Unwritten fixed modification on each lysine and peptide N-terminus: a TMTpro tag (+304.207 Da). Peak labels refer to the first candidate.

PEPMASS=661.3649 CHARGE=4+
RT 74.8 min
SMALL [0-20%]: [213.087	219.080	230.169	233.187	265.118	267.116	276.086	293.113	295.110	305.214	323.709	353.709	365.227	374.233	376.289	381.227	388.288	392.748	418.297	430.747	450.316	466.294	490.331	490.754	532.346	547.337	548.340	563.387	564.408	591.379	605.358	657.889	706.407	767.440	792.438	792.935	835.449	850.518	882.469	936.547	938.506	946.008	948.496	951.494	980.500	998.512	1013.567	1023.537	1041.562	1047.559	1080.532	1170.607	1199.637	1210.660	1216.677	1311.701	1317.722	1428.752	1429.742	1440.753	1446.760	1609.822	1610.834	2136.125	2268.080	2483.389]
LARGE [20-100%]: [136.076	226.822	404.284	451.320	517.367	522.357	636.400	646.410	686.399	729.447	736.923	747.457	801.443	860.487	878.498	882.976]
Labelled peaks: y(1) at 451.320, y(2) at 522.357, y(3) at 636.400, y(4) at 767.440, y(5) at 882.469, y(6)^2 at 657.889, y(7)^2 at 686.399, y(8)^2 at 736.923, y(9)^2 at 801.443, y(10)^2 at 882.976, y(11)^2 at 948.496, b(1) at 404.284, b(2) at 517.367, b(3) at 646.410, b(4) at 747.457, b(5) at 878.498, b(6) at 1041.562, b(7) at 1170.607, b(11)^2 at 938.506, y(9)-H2O^2 at 792.438, y(9)-NH3^2 at 792.935, b(4)-H2O at 729.447, b(5)-H2O at 860.487, a(1) at 376.289, a(6) at 1013.567, int(YE-CO) at 265.118, int(MY-CO) at 267.116, int(YE) at 293.113, int(MY) at 295.110, int(GK) at 490.331, int(KD) at 548.340, int(TGK) at 591.379, int(GKD) at 605.358, int(TGKD) at 706.407, imm Y at 136.076, cleaved tag at 305.214
Best hit: VIETMYETGKDMNAK, probability 99%
Modified residues: only the fixed ones
Elemental formula: C97[13C]21H195N21[15N]6O35S2
Cleavages seen: 14 of 14
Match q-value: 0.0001
Order not fixed by the main ion series: none

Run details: The enzyme used for digestion was trypsin. Analysis was carried out on Orbitrap Fusion Lumos.